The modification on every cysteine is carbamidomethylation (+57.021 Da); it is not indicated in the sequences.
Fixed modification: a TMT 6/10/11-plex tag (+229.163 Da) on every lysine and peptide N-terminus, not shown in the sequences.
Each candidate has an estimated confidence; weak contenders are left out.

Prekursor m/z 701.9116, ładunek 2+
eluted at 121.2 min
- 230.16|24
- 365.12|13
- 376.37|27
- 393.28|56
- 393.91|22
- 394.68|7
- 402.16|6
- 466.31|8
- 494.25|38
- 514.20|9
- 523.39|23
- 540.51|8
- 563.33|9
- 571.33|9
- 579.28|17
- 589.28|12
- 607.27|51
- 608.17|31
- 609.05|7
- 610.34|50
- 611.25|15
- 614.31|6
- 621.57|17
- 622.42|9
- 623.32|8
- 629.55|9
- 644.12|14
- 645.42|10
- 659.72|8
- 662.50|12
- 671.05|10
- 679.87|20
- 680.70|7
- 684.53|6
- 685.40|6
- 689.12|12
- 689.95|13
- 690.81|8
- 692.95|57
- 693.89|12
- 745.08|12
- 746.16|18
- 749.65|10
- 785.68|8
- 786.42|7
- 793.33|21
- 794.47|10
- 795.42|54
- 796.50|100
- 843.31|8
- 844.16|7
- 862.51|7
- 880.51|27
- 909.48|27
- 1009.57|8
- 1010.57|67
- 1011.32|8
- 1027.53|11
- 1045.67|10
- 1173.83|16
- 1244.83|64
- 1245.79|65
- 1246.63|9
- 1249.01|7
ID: YTIWSFK
Reliability: 0.99
PTMs: only the fixed ones | Theoretical neutral mass: 1401.8062 Da | Error: +1.7 ppm | Matched intensity: 51% | Backbone bonds with an ion: 6 of 6 | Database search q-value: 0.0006 | Protein's organism: Paratrimastix pyriformis | Observed mass: 1401.809 Da | Cleavage: one end was not made by the enzyme | Order taken from the database: none
Fragment ions: y_1 (376.37), y_2 (523.39), y_3 (610.34), y_4 (796.50), y_5 (909.48), y_6 (1010.57), b_1 (393.28), b_2 (494.25), b_3 (607.27), b_4 (793.33), b_5 (880.51), b_6 (1027.53), b_3-H2O (589.28), b_5-H2O (862.51), b_6-H2O (1009.57), a_1 (365.12), a_2 (466.31), a_3 (579.28), prec-H2O²⁺ (692.95), y_3 iso1 (611.25), b_4 iso1 (794.47)

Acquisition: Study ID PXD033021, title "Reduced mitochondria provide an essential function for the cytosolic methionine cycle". This one is from Paratrimastix pyriformis. Recorded for this sample: material: cells; tmt channels: differential centrifugation subcellular fractions (LOPIT). The peptides come from proteins digested with trypsin. Instrument: Orbitrap Fusion (fragmentation by CID). MS2 resolution: low (0.5 m/z tolerance).